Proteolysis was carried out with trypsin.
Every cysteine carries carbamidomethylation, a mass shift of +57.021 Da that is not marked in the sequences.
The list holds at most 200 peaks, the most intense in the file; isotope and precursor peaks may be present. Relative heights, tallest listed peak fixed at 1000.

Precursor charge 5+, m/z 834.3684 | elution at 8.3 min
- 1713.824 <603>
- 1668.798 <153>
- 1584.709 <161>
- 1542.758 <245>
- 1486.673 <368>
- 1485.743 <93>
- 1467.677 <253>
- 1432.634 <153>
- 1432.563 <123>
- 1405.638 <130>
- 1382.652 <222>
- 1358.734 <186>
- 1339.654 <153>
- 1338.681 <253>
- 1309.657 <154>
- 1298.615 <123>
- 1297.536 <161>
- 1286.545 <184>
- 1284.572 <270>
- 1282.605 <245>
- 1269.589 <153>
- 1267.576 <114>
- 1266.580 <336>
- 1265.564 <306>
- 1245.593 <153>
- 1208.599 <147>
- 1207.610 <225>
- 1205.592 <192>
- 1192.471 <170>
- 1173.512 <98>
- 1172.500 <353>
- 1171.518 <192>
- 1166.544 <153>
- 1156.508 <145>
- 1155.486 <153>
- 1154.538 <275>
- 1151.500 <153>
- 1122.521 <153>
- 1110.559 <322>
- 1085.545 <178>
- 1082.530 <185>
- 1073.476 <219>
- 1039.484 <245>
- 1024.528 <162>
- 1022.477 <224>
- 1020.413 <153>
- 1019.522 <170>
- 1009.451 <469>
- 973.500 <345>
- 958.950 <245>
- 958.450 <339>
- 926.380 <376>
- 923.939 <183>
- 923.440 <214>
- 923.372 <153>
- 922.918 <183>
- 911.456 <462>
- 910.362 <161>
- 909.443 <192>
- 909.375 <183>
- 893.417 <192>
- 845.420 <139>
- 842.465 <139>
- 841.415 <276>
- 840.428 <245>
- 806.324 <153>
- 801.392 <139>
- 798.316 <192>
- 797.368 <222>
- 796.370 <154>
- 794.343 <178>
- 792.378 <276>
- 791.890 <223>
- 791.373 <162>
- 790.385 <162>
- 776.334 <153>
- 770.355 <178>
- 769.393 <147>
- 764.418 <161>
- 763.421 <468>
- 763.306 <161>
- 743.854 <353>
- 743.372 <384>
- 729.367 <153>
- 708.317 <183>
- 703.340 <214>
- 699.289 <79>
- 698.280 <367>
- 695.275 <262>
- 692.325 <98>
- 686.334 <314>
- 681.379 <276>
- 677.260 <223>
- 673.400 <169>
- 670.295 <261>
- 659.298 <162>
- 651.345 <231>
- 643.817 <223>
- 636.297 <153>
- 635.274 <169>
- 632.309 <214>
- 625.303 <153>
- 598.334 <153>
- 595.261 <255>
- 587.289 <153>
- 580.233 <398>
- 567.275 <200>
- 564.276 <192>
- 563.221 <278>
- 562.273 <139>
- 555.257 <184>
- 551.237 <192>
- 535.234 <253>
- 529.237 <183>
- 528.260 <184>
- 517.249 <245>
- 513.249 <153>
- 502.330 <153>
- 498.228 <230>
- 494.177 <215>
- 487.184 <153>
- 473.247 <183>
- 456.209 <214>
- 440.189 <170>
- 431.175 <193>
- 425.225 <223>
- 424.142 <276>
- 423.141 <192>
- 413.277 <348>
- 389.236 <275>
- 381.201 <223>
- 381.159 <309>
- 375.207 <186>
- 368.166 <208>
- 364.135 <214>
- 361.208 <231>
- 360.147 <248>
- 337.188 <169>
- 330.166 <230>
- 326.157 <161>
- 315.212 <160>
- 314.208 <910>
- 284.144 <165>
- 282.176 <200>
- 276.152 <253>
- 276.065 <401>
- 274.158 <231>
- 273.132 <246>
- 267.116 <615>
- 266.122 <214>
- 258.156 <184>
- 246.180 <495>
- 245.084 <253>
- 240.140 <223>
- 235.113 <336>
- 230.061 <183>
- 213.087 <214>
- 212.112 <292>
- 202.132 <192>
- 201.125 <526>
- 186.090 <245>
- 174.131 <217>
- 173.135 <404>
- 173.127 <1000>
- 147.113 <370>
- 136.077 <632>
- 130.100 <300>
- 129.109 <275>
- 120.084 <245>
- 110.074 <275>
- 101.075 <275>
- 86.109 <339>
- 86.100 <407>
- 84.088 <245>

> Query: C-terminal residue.
K, that is, lysine.

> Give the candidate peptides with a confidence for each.
SIIVFFEHHPDYPMMAYSNACDFIQDQAHQDVDVK
Posterior probability: 0.99

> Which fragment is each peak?
110.074 imm. H, 120.084 imm. F, 136.077 imm. Y, 147.113 y1, 173.127 a2, 174.131 a2 M+1, 201.125 b2, 246.180 y2, 314.208 b3, 315.212 b3 M+1, 361.208 y3, 413.277 b4, 528.260 b13³⁺, 551.237 int(FEHH), 686.334 y6-NH3, 743.372 b12²⁺, 791.890 b13²⁺, 840.428 y7, 911.456 y8, 922.918 b15²⁺, 958.450 b16²⁺, 958.950 b16²⁺ M+1, 973.500 b8, 1022.477 y9-NH3, 1110.559 b9, 1154.538 y10, 1207.610 b10, 1265.564 y11-NH3, 1282.605 y11, 1284.572 y22-H2O²⁺, 1467.677 b12-H2O, 1485.743 b12, 1542.758 y13, 1713.824 b14

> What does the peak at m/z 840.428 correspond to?
The peak at m/z 840.428 comes from y7, that is, the last 7 residues (HQDVDVK), charge 1+.

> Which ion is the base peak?
That's a2 at m/z 173.127, in other words the first 2 residues (SI), charge 1+, minus CO.

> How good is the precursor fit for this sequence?
Theoretical m/z 834.3793; mass error -13.1 ppm.